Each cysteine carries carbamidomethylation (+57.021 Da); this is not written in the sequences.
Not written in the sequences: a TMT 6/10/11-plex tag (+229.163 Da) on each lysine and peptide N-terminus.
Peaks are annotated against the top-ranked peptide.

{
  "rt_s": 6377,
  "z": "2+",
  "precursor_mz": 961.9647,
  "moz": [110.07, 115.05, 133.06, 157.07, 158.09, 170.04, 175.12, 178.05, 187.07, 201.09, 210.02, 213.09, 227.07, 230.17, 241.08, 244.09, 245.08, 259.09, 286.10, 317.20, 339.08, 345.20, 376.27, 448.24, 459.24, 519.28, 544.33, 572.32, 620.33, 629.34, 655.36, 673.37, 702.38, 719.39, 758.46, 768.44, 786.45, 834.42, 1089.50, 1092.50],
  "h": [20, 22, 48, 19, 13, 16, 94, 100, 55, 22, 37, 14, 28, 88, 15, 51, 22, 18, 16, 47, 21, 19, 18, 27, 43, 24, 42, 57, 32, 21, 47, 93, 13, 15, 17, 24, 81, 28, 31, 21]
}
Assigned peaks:
* 175.12 = y1+ +R
* 702.38 = y6+
* 1089.50 = y9+ +EEE
* 317.20 = b1+ +S
* 448.24 = b2+ +M
* 519.28 = b3+ +A
* 620.33 = b4+ +T
* 719.39 = b5+ +V
* 834.42 = b6+ +D
* 1092.50 = b8+ +EE
* 158.09 = y1-NH3+
* 230.17 = whole tag
Call: SMATVDEEEQ[Deamidated]AVLDR (90%)
PTMs: deamidation on Q10; Formula: C76[13C]4H132N19[15N]O32S; Monoisotopic mass: 1921.9142 Da; Error: +0.3 ppm; Share of listed intensity explained: 31%; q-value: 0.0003; Protein match: NudC domain-containing protein 3 (NUDCD3, Q8IVD9); Location: 293-307; Taxon: Homo sapiens; Residues the ladder does not order: Q10-D14

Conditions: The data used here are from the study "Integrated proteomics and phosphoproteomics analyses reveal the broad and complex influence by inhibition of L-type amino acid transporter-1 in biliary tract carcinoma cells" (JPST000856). Organism: Homo sapiens. Enzyme: trypsin. MS instrument: Q Exactive.